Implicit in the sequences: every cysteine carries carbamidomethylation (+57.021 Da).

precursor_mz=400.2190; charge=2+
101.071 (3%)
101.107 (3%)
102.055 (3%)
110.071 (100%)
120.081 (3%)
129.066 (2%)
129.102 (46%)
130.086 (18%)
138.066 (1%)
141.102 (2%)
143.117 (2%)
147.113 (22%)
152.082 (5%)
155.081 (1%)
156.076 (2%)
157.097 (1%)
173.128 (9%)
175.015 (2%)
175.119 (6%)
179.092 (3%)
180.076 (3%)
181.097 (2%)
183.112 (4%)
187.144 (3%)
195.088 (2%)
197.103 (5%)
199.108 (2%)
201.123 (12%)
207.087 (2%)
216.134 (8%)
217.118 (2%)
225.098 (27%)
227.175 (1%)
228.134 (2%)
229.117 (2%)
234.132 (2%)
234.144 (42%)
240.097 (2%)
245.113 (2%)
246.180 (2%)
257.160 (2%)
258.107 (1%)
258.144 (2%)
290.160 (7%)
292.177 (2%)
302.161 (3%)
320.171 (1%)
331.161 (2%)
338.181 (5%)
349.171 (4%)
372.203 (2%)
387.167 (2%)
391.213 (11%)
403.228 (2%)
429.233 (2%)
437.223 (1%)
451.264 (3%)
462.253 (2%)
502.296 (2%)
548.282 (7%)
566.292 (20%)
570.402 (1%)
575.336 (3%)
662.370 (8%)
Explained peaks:
101.11: K immonium
110.07: H immonium
129.10: y1-H2O
130.09: y1-NH3
147.11: y1
173.13: internal SL-CO
183.11: internal SL-H2O
197.10: a2
201.12: internal SL
207.09: b2-H2O
216.13: y2-H2O
217.12: y2-NH3
225.10: b2
227.18: internal LL
229.12: internal LD
234.14: y2
320.17: b3-H2O
331.16: y3-H2O
338.18: b3
349.17: y3
391.21: precursor-H2O²⁺
429.23: internal SLLD
451.26: b4
462.25: y4
548.28: b5-H2O
566.29: b5
575.34: y5
662.37: y6
Best match: HSLLDSK (99%)
Chemical formula: C34H58N10O12 | Monoisotopic mass: 798.4236 Da | Matched intensity: 82% | Bond coverage: 6 of 6 | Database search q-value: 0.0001

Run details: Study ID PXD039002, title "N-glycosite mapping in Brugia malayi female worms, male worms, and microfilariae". Organism(s): Brugia malayi. Worm lysis in SDS/DTT, FASP trypsin digestion, optional Fbs1-GYR N-glycopeptide enrichment, PNGase F deglycosylation in 18O water; nanoLC C18 (Aurora 25 cm) 180 min gradient, Q Exactive, top-10 stepped-energy HCD, technical triplicates. Experimental condition: material: whole worms; time: adult male; treatment: PNGase F deglycosylation in 18O water; extract: total tryptic peptides (no enrichment). The protease here was trypsin. Note that the instrument was Q Exactive.